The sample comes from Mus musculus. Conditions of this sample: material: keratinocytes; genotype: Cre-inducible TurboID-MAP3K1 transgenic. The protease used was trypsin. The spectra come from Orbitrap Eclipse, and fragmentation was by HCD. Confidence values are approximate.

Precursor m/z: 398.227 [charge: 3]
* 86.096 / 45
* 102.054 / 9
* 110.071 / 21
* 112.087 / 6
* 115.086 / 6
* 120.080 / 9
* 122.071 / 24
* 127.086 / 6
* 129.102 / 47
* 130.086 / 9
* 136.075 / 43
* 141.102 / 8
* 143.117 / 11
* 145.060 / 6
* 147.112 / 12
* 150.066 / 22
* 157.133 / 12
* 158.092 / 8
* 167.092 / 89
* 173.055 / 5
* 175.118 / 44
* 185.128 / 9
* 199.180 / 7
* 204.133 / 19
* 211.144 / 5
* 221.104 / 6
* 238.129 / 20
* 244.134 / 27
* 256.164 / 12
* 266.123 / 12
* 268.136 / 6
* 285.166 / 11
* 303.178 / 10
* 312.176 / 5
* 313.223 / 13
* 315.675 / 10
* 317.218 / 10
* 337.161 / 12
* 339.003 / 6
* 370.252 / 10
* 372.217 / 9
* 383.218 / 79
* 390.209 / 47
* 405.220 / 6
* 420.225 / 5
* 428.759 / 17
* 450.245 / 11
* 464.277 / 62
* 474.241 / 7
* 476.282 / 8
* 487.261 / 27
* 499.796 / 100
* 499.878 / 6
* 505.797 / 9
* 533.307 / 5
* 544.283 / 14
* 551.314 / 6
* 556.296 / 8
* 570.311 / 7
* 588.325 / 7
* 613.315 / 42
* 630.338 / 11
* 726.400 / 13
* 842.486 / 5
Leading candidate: H(cam)AALLGGGQRR, 50%; (cam)-HAALLGGGQRR, 40%
The fragments leave the site open.
Protein: Propionyl-CoA carboxylase beta chain, mitochondrial (Pccb, Q99MN9); Protein positions: 46-56
Ion assignments, taking the likeliest candidate: y10++ at 499.796 | a1+ at 167.092 | y9++ at 464.277 | imm(L/I) at 86.096 | y1+ at 175.118 | y6-NH3+ at 613.315 | imm(H) at 110.071 | a2+ at 238.129 | y8++ at 428.759 | y7-NH3+ at 726.400 | b2+ at 266.123 | b3+ at 337.161 | int AL-CO at 157.133 | int AAL at 256.164 | int QR at 285.166 | b4+ at 450.245 | y6+ at 630.338 | y6++ at 315.675 | y7++ at 372.217 | int AL at 185.128 | y1-NH3+ at 158.092 | y5-NH3+ at 556.296 | imm(R-NH3) at 112.087